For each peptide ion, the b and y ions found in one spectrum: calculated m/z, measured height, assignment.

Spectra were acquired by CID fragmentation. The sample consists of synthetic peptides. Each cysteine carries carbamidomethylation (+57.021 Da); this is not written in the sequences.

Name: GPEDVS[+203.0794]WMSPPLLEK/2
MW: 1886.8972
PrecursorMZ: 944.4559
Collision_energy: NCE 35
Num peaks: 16
276.155 10 y2
389.239 120 y3
498.219 160 b5
599.376 50 y5
696.429 999 y6
783.461 569 y7
788.331 30 b6
867.419 40 y13++
914.502 340 y8
915.945 190 y14++
1100.581 130 y9
1192.483 60 b9
1390.692 120 y10
1489.761 20 y11
1499.672 20 b12
1741.799 10 b14

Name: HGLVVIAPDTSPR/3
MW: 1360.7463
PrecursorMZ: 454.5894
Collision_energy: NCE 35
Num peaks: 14
310.200 150 b6++
336.669 999 y6++
345.719 529 b7++
359.204 10 y3
372.188 200 y7++
428.730 30 y8++
460.251 10 y4
502.282 40 b10++
506.309 100 b5
575.278 20 y5
619.393 240 b6
672.331 380 y6
690.430 360 b7
743.368 30 y7

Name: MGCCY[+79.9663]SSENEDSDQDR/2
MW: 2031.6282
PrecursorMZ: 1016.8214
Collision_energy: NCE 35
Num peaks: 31
290.146 70 y2
349.100 30 b3
418.204 240 y3
509.131 60 b4
533.231 190 y4
554.213 10 y9++
620.263 659 y5
641.245 50 y11++
735.290 659 y6
752.160 290 b5
762.760 50 y12++
839.192 190 b6
842.775 150 y13++
864.333 430 y7
922.790 430 y14++
926.224 230 b7
951.301 639 y15++
978.376 839 y8
1055.267 150 b8
1107.418 410 y9
1169.310 160 b9
1194.451 669 y10
1281.483 999 y11
1298.352 410 b10
1413.379 430 b11
1500.411 30 b12
1524.512 260 y12
1615.438 160 b13
1684.543 60 y13
1743.497 60 b14
1858.524 40 b15

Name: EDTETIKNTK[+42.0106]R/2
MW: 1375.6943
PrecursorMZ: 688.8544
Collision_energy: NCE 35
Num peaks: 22
344.709 20 y5++
345.224 40 y2
346.124 20 b3
401.251 10 y6++
446.272 100 y3
451.775 120 y7++
475.167 20 b4
516.746 60 b9++
560.315 519 y4
566.820 999 y9++
576.215 40 b5
624.333 90 y10++
688.410 10 y5
689.299 10 b6
801.494 350 y6
817.394 10 b7
902.542 240 y7
931.437 20 b8
1031.584 40 y8
1032.484 20 b9
1132.632 10 y9
1202.590 30 b10

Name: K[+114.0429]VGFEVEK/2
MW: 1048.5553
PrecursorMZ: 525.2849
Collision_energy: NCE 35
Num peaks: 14
276.155 30 y2
342.214 250 b2
375.224 70 y3
387.711 20 b6++
399.235 30 b3
452.232 20 b7++
504.266 60 y4
546.303 30 b4
651.335 50 y5
675.346 50 b5
708.356 999 y6
774.414 70 b6
807.425 70 y7
903.457 70 b7

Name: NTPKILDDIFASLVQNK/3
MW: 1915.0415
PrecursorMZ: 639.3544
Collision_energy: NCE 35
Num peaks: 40
244.645 10 y4++
261.156 120 y2
301.187 10 y5++
344.703 50 y6++
380.222 60 y7++
389.214 220 y3
391.724 10 b7++
441.246 30 b4
449.237 40 b8++
453.756 230 y8++
488.283 999 y4
505.779 250 b9++
510.298 30 y9++
554.330 90 b5
567.811 70 y10++
579.314 260 b10++
601.367 569 y5
614.832 490 b11++
625.325 120 y11++
658.348 160 b12++
667.414 40 b6
681.867 40 y12++
688.399 619 y6
714.890 599 b13++
738.409 40 y13++
759.436 360 y7
764.424 470 b14++
782.441 60 b7
802.456 10 y14++
828.454 300 b15++
850.983 60 y15++
885.475 130 b16++
897.468 90 b8
901.507 50 y16++
906.504 250 y8
1010.552 200 b9
1019.588 20 y9
1157.620 50 b10
1228.657 10 b11
1315.689 10 b12

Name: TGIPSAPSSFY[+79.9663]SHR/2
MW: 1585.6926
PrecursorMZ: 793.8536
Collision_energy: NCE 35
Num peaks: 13
527.282 50 b6
530.716 40 y8++
566.235 40 y9++
609.751 30 y10++
642.240 20 y4
658.277 999 y11++
714.819 50 y12++
876.340 20 y6
963.372 10 y7
1060.425 250 y8
1131.462 20 y9
1218.494 20 y10
1315.547 50 y11

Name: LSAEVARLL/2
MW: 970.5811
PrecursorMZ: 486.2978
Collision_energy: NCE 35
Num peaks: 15
201.123 279 b2
245.186 163 y2
364.208 209 b7++
386.240 163 y7++
401.203 558 b4
420.751 465 b8++
429.756 70 y8++
472.324 999 y4
500.271 232 b5
571.393 651 y5
700.435 279 y6
727.410 325 b7
771.472 651 y7
840.494 302 b8
858.504 163 y8

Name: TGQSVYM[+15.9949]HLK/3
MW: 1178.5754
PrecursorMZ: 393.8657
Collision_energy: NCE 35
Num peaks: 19
130.602 50 y2++
147.113 40 y1
159.076 190 b2
199.132 20 y3++
260.197 40 y2
287.135 40 b3
354.181 180 y5++
374.167 50 b4
403.715 30 y6++
447.231 629 y7++
460.700 20 b8++
473.235 40 b5
511.260 579 y8++
517.242 40 b9++
539.771 999 y9++
544.291 70 y4
707.354 120 y5
806.423 10 y6
893.455 20 y7

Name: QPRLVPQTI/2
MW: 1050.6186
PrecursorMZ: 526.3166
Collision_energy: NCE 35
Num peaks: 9
226.119 40 b2
233.150 130 y2
410.245 30 b7++
458.261 999 y4
460.769 519 b8++
495.304 20 b4
557.329 10 y5
594.372 599 b5
819.484 130 b7

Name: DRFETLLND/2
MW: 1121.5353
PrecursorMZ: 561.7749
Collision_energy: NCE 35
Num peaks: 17
248.088 320 y2
272.135 40 b2
361.172 270 y3
381.693 40 b6++
419.204 30 b3
438.235 360 b7++
474.256 180 y4
495.256 500 b8++
504.261 70 y8++
548.246 150 b4
575.304 100 y5
649.294 170 b5
704.346 120 y6
762.378 729 b6
851.415 50 y7
875.462 999 b7
989.505 60 b8

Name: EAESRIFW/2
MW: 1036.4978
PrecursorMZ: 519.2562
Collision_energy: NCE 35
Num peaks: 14
201.087 36 b2
205.097 944 y1
330.130 36 b3
352.166 999 y2
417.162 54 b4
419.216 73 y6++
454.735 18 y7++
465.250 127 y3
573.263 54 b5
621.351 73 y4
686.347 218 b6
708.383 164 y5
833.415 418 b7
837.425 127 y6

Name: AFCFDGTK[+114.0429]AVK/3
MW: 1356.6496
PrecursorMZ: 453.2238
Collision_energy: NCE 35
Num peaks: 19
147.113 30 y1
219.113 160 b2
246.181 20 y2
280.182 30 y4++
317.218 40 y3
330.706 10 y5++
359.216 80 y6++
379.143 70 b3
416.730 20 y7++
490.264 100 y8++
521.227 10 b8++
556.745 30 b9++
559.356 30 y4
570.279 999 y9++
606.279 20 b10++
641.239 30 b5
643.814 150 y10++
717.425 20 y6
832.452 10 y7

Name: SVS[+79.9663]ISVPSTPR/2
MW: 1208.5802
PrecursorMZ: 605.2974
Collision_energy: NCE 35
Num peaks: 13
187.108 10 b2
272.172 20 y2
354.106 10 b3
460.251 10 y4
467.190 40 b4
512.247 30 y9++
554.222 30 b5
557.304 999 y5
653.291 50 b6
656.373 60 y6
743.405 170 y7
856.489 20 y8
1023.487 30 y9